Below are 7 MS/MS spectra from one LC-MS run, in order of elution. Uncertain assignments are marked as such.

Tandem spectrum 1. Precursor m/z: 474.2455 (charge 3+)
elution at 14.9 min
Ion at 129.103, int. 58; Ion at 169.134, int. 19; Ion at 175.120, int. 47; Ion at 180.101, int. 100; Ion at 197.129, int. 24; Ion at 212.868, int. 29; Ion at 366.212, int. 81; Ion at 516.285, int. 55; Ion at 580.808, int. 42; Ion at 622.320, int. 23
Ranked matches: {"LM(+15.99)EKGDTGRLER": "probable"}
Peak annotations: y1 175.120; b2-64 197.129; y6^2+ 366.212; y9^2+ 516.285; y10^2+ 580.808

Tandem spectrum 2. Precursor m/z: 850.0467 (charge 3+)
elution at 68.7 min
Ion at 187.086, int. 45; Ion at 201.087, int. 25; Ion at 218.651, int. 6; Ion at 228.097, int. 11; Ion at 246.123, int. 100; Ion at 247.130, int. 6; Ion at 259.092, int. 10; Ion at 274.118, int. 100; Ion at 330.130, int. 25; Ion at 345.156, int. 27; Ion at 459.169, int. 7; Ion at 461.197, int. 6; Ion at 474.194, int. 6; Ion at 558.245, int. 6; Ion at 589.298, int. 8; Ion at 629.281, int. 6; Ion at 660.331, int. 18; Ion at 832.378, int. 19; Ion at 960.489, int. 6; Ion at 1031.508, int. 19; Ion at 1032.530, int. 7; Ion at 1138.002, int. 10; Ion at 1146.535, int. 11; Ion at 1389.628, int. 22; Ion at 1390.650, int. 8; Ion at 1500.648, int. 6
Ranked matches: {"SWAEEEAVEQGWDAKGDAKGQGAE": "probable"}
Peak annotations: y2-18 201.087; a2 246.123; int(EE) 259.092; b2 274.118; int(AEE) 330.130; b3 345.156; int(AEEE) 459.169; y5 461.197; b4 474.194; y6 589.298; y7 660.331; y9 832.378; y10 960.489; y11 1031.508; y22^2+ 1138.002; y12 1146.535; y14 1389.628; y15-17 1500.648

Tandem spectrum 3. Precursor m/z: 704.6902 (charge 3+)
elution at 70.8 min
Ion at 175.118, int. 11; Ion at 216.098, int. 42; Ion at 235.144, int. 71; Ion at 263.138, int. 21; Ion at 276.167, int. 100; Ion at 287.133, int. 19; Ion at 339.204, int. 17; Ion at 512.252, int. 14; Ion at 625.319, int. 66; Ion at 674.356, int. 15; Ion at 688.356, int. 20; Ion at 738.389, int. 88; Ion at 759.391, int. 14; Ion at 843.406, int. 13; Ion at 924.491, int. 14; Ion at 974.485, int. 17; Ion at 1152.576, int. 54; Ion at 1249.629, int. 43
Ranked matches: {"VYSQASVGAPPMSVPHLDTR": "probable"}
Peak annotations: y1 175.118; int(SQ) 216.098; a2 235.144; b2 263.138; y2 276.167; int(SQA) 287.133; int(PPMSV) 512.252; y11^2+ 625.319; y6 738.389; y8 924.491; y10 1152.576; y11 1249.629

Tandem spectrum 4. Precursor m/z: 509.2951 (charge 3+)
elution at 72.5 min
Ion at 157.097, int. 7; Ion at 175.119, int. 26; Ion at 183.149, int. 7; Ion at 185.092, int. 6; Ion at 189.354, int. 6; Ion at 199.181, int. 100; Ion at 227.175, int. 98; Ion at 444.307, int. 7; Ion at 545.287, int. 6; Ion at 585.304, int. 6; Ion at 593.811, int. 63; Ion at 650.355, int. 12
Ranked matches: {"ILLPSTDLNDIRR": "probable"}
Peak annotations: int(PS-28) 157.097; y1 175.119; int(PS) 185.092; a2 199.181; b2 227.175; y3 444.307; y9^2+ 545.287; y10-17^2+ 585.304; y10^2+ 593.811; y11^2+ 650.355

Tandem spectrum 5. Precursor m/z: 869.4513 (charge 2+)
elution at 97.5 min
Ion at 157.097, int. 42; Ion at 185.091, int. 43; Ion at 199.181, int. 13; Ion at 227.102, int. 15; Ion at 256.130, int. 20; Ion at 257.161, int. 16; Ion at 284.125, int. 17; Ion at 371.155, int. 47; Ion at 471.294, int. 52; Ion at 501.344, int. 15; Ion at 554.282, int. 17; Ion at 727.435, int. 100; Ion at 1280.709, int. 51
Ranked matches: {"SPADSPLDLDPELLQK": "probable"}
Peak annotations: a2 157.097; b2 185.091; int(PE) 227.102; b3 256.130; y2-18 257.161; int(PAD) 284.125; b4 371.155; y4 501.344; int(PLDLD) 554.282; y6 727.435; y11 1280.709

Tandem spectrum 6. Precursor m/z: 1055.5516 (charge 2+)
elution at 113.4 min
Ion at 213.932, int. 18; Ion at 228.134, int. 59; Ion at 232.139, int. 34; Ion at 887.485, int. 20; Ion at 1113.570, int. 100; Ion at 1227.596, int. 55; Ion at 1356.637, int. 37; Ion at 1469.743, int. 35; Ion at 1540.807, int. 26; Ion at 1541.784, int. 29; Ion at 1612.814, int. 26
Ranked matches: {"INLGTAALENPEWAADVIGR": "probable"}
Peak annotations: b2 228.134; y2 232.139; y8 887.485; y10 1113.570; y11 1227.596; y12 1356.637; y13 1469.743

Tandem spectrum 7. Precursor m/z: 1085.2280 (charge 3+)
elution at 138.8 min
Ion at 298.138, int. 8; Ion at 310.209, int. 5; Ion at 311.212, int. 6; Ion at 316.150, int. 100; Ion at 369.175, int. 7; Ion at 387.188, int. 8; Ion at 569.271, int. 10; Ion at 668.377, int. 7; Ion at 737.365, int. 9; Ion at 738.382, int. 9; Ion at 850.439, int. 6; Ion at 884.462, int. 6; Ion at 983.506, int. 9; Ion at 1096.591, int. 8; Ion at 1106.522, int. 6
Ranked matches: {"AIQAGQVDTVLPAPVWADPAEAPIVVEEAPAE": "possible"}
Peak annotations: y3-18 298.138; y3 316.150; y4-18 369.175; y4 387.188; int(PVWAD) 569.271; b7 668.377; b9 884.462; b10 983.506; b11 1096.591

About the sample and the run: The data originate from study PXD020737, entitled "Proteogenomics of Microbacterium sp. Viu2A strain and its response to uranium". In terms of species, the sample is from Microbacterium sp. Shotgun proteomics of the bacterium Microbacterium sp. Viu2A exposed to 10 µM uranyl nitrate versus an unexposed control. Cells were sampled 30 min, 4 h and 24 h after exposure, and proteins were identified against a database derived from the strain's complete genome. Conditions of this sample: strain: Viu2A. Digestion was done with trypsin. The instrument was Q Exactive HF.